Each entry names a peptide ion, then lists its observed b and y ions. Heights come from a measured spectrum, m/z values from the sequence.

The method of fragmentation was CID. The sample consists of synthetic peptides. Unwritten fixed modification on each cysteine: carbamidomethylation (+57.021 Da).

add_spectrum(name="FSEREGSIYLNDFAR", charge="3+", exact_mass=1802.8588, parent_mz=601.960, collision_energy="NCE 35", mz=np.array([235.108, 246.156, 260.629, 311.651, 368.193, 393.224, 397.177, 449.725, 453.719, 506.267, 508.251, 520.251, 535.251, 549.783, 578.293, 591.793, 622.294, 649.294, 706.315, 720.865, 735.378, 779.862, 785.386, 793.348, 815.381, 828.902, 898.442, 906.432, 1069.495, 1182.579]), intensity=np.array([30, 60, 10, 20, 110, 150, 20, 340, 110, 80, 220, 50, 520, 20, 160, 700, 1000, 180, 190, 20, 500, 70, 90, 100, 70, 60, 360, 420, 190, 20]), annotation=["b2+", "y2+", "b4++", "y5++", "y6++", "y3+", "b7++", "y7++", "b8++", "y8++", "y4+", "b4+", "b9++", "y9++", "y10++", "b10++", "y5+", "b5+", "b6+", "y12++", "y6+", "b13++", "y13++", "b7+", "b14++", "y14++", "y7+", "b8+", "b9+", "b10+"])

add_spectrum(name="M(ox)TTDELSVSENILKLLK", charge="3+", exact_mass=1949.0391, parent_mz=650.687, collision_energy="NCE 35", mz=np.array([249.090, 373.281, 421.297, 485.818, 501.376, 529.334, 578.869, 594.208, 614.460, 622.385, 678.927, 743.448, 800.961, 841.587, 851.485, 893.392, 902.474, 1057.662]), intensity=np.array([66, 33, 33, 33, 16, 98, 98, 33, 738, 295, 213, 148, 475, 33, 1000, 98, 197, 33]), annotation=["b2+", "y3+", "y7++", "y8++", "y4+", "y9++", "y10++", "b5+", "y5+", "y11++", "y12++", "y13++", "y14++", "y7+", "y15++", "b8+", "b16++", "y9+"])

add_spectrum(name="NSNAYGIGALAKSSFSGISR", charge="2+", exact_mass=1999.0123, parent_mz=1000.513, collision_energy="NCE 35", mz=np.array([316.125, 387.162, 432.257, 519.289, 520.280, 550.226, 576.822, 607.247, 612.341, 640.852, 666.357, 667.839, 697.394, 720.331, 725.904, 741.373, 753.389, 777.353, 807.436, 813.400, 840.421, 842.954, 848.390, 869.942, 899.976, 913.458, 943.492, 961.474, 968.516, 1032.511, 1039.553, 1152.637, 1160.606, 1223.674, 1247.638, 1280.696, 1334.670, 1393.780, 1450.801, 1481.738, 1568.770, 1613.865, 1684.902, 1738.876, 1825.908]), intensity=np.array([10, 60, 30, 90, 40, 20, 20, 30, 10, 30, 110, 20, 20, 60, 160, 20, 200, 10, 120, 50, 550, 140, 40, 50, 190, 40, 170, 50, 560, 50, 480, 310, 50, 190, 60, 1000, 30, 130, 410, 30, 30, 110, 30, 30, 20]), annotation=["b3+", "b4+", "y4+", "y5+", "y10++", "b5+", "y11++", "b6+", "y12++", "y13++", "y6+", "b14++", "y14++", "b7+", "y15++", "b15++", "y7+", "b8+", "y16++", "b17++", "y8+", "y17++", "b9+", "b18++", "y18++", "b19++", "y19++", "b10+", "y9+", "b11+", "y10+", "y11+", "b12+", "y12+", "b13+", "y13+", "b14+", "y14+", "y15+", "b15+", "b16+", "y16+", "y17+", "b18+", "b19+"])

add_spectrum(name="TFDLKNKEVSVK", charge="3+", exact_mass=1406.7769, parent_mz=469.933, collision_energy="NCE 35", mz=np.array([147.113, 246.181, 249.123, 333.213, 360.190, 364.150, 402.235, 424.237, 432.282, 477.234, 488.759, 522.824, 538.293, 561.324, 580.338, 605.329, 631.343, 653.872, 689.419, 719.372, 803.462]), intensity=np.array([31, 10, 112, 41, 31, 71, 51, 31, 112, 10, 41, 245, 31, 82, 1000, 51, 71, 163, 20, 10, 41]), annotation=["y1+", "y2+", "b2+", "y3+", "b6++", "b3+", "y7++", "b7++", "y4+", "b4+", "b8++", "y9++", "b9++", "y5+", "y10++", "b5+", "b11++", "y11++", "y6+", "b6+", "y7+"])

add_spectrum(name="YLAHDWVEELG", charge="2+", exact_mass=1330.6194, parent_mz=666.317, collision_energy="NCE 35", mz=np.array([300.642, 318.166, 447.209, 485.251, 492.725, 507.738, 546.277, 572.259, 600.278, 628.801, 786.357, 885.425, 1014.468, 1143.510]), intensity=np.array([20, 10, 30, 10, 10, 10, 20, 490, 20, 1000, 30, 120, 80, 270]), annotation=["b5++", "y3+", "y4+", "b4+", "y8++", "b8++", "y5+", "b9++", "b5+", "b10++", "b6+", "b7+", "b8+", "b9+"])

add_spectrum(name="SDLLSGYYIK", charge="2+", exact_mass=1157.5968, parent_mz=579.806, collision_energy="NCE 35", mz=np.array([203.066, 260.197, 316.150, 423.260, 429.234, 478.776, 516.266, 586.324, 643.345, 730.377, 736.351, 843.461, 899.415, 956.545, 1012.499]), intensity=np.array([50, 20, 420, 70, 310, 140, 170, 30, 360, 1000, 40, 340, 30, 120, 70]), annotation=["b2+", "y2+", "b3+", "y3+", "b4+", "y8++", "b5+", "y4+", "y5+", "y6+", "b7+", "y7+", "b8+", "y8+", "b9+"])

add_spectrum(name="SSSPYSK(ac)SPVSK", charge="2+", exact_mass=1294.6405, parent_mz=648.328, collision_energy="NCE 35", mz=np.array([234.145, 430.266, 469.253, 517.298, 522.219, 561.295, 604.812, 609.251, 687.404, 774.436, 779.357, 866.389, 937.499, 1034.552, 1062.510, 1121.584, 1149.542]), intensity=np.array([30, 130, 20, 1000, 20, 600, 20, 20, 60, 140, 70, 50, 40, 150, 60, 30, 30]), annotation=["y2+", "y4+", "y8++", "y5+", "b5+", "y10++", "y11++", "b6+", "y6+", "y7+", "b7+", "b8+", "y8+", "y9+", "b10+", "y10+", "b11+"])

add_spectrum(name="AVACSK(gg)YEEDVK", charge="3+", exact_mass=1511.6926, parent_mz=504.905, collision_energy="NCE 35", mz=np.array([171.113, 246.181, 366.179, 391.682, 490.251, 556.267, 619.293, 634.267, 636.282, 671.801, 721.335, 731.350, 782.357]), intensity=np.array([40, 50, 20, 10, 20, 30, 30, 110, 60, 1000, 20, 10, 40]), annotation=["b2+", "y2+", "b6++", "y6++", "y4+", "y8++", "y5+", "b10++", "y9++", "y10++", "y11++", "b6+", "y6+"])